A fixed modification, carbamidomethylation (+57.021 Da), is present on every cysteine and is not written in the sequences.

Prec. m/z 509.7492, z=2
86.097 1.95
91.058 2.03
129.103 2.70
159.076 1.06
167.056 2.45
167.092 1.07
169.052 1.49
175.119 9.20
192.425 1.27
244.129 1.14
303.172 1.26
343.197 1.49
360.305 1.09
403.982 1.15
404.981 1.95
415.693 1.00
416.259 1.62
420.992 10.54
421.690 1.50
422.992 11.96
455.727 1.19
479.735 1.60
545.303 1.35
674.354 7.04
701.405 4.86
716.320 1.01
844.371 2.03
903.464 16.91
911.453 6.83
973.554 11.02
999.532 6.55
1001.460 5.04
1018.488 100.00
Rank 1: DSDREIQR
Confidence in the match: 99%
Modified residues: none; Formula: C39H67N15O17; Monoisotopic mass: 1017.4839 Da; Mass error: -0.1 ppm; Share of listed intensity explained: 62%; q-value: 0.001; Protein match: SsrA-binding protein (smpB, Q9HV40); Protein's organism: Pseudomonas aeruginosa; Observed mass: 1017.484 Da; Residues whose order the peaks leave open: S2-D3
Identified fragments:
ion	m/z
parent	1018.488
y7	903.464
y1	175.119
y5	701.405
b7	844.371
imm. L/I	86.097
y3	416.259
y4	545.303
b6	716.320

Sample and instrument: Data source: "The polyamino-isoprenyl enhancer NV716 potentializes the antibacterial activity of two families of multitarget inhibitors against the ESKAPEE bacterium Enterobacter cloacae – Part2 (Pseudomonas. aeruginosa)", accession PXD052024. In terms of species, the sample is from Pseudomonas aeruginosa BWHPSA046. For digestion, trypsin was used. Instrument used: Q Exactive Plus. Fragment m/z values are singly charged equivalents where a charge could be assigned, and as recorded otherwise.